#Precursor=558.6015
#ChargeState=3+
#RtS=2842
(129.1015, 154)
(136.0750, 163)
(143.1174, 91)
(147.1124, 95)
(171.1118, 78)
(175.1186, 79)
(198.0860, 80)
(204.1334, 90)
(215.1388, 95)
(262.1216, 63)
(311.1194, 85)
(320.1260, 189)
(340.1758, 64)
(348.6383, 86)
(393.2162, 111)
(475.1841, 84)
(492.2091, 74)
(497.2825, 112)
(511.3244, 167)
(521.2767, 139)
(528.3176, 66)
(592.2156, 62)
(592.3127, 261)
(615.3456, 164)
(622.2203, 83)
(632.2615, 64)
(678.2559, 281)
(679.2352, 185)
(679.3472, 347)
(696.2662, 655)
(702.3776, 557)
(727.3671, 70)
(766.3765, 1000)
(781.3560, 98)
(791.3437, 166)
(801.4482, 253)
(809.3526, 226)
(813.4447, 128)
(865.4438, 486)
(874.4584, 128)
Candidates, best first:
1. QAYEM(ox)GLVSSAQM(ox)VK 99%
Formula: C70H116N18O25S2
Monoisotopic mass: 1672.7800 Da
Matched intensity: 80%
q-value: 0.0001
From protein: Protein RETICULATA-RELATED 1, chloroplastic (KIW84_056920, A0A9D5ALS9)
Order taken from the database: Q1-E4, M5-G6, M13-V14
Fragment annotation: 766.3765 is y7, 696.2662 is b6, 702.3776 is y7-CH4SO, 865.4438 is y8, 679.3472 is y6, 678.2559 is b6-H2O, 592.3127 is y5, 801.4482 is y8-CH4SO, 809.3526 is b7, 679.2352 is b6-NH3, 791.3437 is b7-H2O, 615.3456 is y6-CH4SO, 136.0750 is imm Y, 129.1015 is y1-H2O, 521.2767 is y4, 393.2162 is y3, 781.3560 is a7, 147.1124 is y1, 143.1174 is int. GL-CO, 475.1841 is b4-NH3, 622.2203 is b5-NH3, 171.1118 is int. GL, 492.2091 is b4, 528.3176 is y5-CH4SO, 340.1758 is y6^2

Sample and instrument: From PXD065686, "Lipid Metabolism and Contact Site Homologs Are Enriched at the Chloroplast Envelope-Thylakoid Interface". Sample source (organism): Lathyrus oleraceus. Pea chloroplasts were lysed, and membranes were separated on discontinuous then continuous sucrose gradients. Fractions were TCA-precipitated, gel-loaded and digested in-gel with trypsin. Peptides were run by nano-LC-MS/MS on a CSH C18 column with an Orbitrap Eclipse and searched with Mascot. Protease: trypsin. The peptides were measured on Orbitrap Eclipse.